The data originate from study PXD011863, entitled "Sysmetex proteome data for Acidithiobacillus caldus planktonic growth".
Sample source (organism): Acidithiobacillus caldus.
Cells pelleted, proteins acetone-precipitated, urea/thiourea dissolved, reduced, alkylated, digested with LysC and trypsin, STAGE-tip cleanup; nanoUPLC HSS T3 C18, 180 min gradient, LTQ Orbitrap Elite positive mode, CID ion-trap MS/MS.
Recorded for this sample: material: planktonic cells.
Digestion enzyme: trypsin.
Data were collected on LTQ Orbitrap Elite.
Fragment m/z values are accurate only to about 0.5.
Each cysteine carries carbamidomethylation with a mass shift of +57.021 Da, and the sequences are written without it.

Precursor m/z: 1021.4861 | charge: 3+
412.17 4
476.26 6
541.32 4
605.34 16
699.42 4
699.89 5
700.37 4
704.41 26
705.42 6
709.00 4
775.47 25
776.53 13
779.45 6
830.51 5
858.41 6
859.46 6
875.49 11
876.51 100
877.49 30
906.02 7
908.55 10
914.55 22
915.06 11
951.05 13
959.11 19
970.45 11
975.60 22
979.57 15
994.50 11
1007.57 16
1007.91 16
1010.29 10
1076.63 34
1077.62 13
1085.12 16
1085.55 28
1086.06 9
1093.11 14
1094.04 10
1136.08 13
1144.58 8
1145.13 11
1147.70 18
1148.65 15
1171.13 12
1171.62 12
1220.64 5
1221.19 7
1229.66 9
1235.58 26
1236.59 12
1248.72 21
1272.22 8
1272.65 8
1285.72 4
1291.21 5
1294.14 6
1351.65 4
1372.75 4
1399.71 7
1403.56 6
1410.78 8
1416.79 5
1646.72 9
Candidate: GFDEATEEGGIEPAKDPATATVTAVQ(+0.98)NNTK
Certainty: 80%
Runners-up: GFDEATEEGGIEPAKDPATATVTAVQNN(+0.98)TK, 5%; other, 15%
Ions assigned (first sequence): 476.26 is y4 | 605.34 is y5 | 704.41 is y6 | 705.42 is y6 isotope | 709.00 is y14 2+ | 775.47 is y7 | 776.53 is y7 isotope | 830.51 is y16 2+ | 858.41 is y8-H2O | 876.51 is y8 | 877.49 is y8 isotope | 914.55 is y18 2+ | 975.60 is y9 | 1076.63 is y10 | 1077.62 is y10 isotope | 1085.12 is b22-H2O 2+ | 1144.58 is b23 2+ | 1147.70 is y11 | 1148.65 is y11 isotope | 1171.13 is b24-H2O 2+ | 1220.64 is b25-H2O 2+ | 1229.66 is b25 2+ | 1235.58 is b12 | 1236.59 is b12 isotope | 1248.72 is y12 | 1272.22 is y25 2+ | 1294.14 is b26 2+ | 1403.56 is b14 | 1416.79 is y14 | 1646.72 is b16